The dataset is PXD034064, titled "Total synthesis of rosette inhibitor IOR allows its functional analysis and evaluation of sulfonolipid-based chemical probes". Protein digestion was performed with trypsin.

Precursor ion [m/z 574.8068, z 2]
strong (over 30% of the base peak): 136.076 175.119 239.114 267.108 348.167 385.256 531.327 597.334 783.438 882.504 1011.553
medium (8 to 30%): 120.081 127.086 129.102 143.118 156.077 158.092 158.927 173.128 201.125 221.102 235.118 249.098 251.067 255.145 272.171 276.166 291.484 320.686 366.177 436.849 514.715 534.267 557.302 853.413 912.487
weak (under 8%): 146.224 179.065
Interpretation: HEVSVPDLPR
Conf.: near certain, 99%
Modifications: none
Formula: C50H81N15O16
Calculated mass: 1147.5986 Da
Cleavages seen: 7 of 9
Organism: Salpingoeca rosetta
Observed mass: 1147.599 Da
Annotated peaks:
158.092 y1-NH3+
175.119 y1+
239.114 a2+
249.098 b2-H2O+
255.145 y2-NH3+
267.108 b2+
272.171 y2+
348.167 b3-H2O+
366.177 b3+
385.256 y3+
534.267 b5-H2O+
597.334 y5+
783.438 y7+
882.504 y8+
1011.553 y9+